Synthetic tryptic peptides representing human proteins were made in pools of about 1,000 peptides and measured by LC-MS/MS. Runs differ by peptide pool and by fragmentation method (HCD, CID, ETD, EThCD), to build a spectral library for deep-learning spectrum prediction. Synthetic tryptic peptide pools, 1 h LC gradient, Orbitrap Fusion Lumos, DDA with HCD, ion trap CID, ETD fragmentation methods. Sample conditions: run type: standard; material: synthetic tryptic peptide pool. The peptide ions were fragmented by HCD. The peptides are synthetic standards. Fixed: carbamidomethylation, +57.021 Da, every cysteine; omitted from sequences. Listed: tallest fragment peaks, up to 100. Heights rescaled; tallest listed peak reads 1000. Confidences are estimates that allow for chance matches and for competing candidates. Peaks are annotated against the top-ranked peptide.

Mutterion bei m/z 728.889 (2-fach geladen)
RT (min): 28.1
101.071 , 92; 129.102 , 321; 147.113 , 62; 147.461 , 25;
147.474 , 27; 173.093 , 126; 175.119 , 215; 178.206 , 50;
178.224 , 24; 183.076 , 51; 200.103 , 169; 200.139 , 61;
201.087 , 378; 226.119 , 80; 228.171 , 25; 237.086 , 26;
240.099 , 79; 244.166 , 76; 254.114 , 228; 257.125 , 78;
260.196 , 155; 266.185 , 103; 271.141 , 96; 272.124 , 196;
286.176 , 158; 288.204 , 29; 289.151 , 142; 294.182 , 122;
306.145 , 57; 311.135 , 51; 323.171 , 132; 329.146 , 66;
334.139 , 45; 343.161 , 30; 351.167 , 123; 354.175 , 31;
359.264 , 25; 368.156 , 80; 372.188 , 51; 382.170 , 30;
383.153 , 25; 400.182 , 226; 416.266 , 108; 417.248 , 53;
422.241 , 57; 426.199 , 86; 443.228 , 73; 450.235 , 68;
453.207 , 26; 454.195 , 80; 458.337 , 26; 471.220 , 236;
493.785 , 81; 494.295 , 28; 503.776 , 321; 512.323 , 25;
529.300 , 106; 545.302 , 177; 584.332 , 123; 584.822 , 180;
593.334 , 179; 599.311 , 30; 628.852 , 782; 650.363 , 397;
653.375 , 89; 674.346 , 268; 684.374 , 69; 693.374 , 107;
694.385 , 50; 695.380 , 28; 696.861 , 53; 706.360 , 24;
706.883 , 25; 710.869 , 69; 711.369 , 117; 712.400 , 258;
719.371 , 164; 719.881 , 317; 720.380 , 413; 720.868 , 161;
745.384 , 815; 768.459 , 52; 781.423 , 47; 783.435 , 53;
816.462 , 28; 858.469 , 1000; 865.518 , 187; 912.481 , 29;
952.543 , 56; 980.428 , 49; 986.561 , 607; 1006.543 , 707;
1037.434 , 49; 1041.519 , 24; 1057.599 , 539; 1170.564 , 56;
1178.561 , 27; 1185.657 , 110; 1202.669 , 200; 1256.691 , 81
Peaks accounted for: [(175.119, "y1 +R"), (288.204, "y2 +L"), (416.266, "y3 +Q"), (545.302, "y4 +E"), (674.346, "y5 +E"), (745.384, "y6 +A"), (858.469, "y7 +L"), (986.561, "y8 +K"), (493.785, "y8²⁺"), (1057.599, "y9 +A"), (529.300, "y9²⁺"), (1185.657, "y10 +Q"), (593.334, "y10²⁺"), (1256.691, "y11 +A"), (628.852, "y11²⁺"), (693.374, "y12²⁺ +E"), (201.087, "b2 +AE"), (272.124, "b3 +A"), (400.182, "b4 +Q"), (471.220, "b5 +A"), (599.311, "b6 +K"), (712.400, "b7 +L"), (783.435, "b8 +A"), (912.481, "b9 +E"), (1041.519, "b10 +E"), (584.332, "y10-H2O²⁺"), (584.822, "y10-NH3²⁺"), (684.374, "y12-H2O²⁺"), (183.076, "b2-H2O"), (254.114, "b3-H2O"), (382.170, "b4-H2O"), (383.153, "b4-NH3"), (453.207, "b5-H2O"), (454.195, "b5-NH3"), (694.385, "b7-H2O"), (695.380, "b7-NH3"), (173.093, "a2"), (372.188, "a4"), (443.228, "a5"), (719.881, "precursor-H2O²⁺"), (720.380, "precursor-NH3²⁺"), (200.103, "internal AQ"), (200.139, "internal AK"), (271.141, "internal AQA"), (311.135, "internal EAQ-H2O"), (329.146, "internal EAQ"), (101.071, "Imm-Q"), (494.295, "y8²⁺ iso1")]
Assignment: AEAQAKLAEEQLR
ID confidence: almost certain, 99%
Calculated monoisotopic mass: 1455.7682 Da
Explained intensity: 63%
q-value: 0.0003
Specificity: one end was not made by the enzyme
Order not shown by the fragments: none